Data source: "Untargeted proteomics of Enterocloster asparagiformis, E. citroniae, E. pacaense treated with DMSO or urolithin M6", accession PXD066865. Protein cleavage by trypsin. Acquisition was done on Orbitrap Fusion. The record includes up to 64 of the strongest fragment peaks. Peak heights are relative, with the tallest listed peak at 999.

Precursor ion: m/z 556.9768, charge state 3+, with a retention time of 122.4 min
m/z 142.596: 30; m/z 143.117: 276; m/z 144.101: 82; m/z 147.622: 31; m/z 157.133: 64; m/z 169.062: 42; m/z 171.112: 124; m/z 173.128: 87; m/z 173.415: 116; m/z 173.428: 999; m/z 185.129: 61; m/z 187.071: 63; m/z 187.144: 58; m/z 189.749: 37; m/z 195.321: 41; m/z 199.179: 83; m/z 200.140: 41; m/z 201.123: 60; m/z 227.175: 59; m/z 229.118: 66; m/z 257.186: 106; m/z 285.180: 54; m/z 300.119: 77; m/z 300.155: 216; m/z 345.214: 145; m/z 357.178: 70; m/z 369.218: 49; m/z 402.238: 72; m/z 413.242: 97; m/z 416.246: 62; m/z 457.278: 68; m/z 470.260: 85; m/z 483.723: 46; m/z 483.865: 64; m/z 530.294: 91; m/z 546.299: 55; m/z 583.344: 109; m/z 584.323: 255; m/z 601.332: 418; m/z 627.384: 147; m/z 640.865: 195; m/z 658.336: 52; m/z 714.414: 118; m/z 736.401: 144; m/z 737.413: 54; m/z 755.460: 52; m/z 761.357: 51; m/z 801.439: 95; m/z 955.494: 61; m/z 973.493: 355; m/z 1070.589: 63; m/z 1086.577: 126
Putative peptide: GIIDAILDGSIANAPTK
Confidence: medium, 75%
Peak assignments: [(143.117, "a2"), (171.112, "b2"), (300.155, "internal-IDA"), (345.214, "y3"), (416.246, "y4"), (470.260, "b5"), (530.294, "y5"), (583.344, "b6"), (601.332, "y6"), (714.414, "y7"), (801.439, "y8"), (973.493, "y10"), (1086.577, "y11")]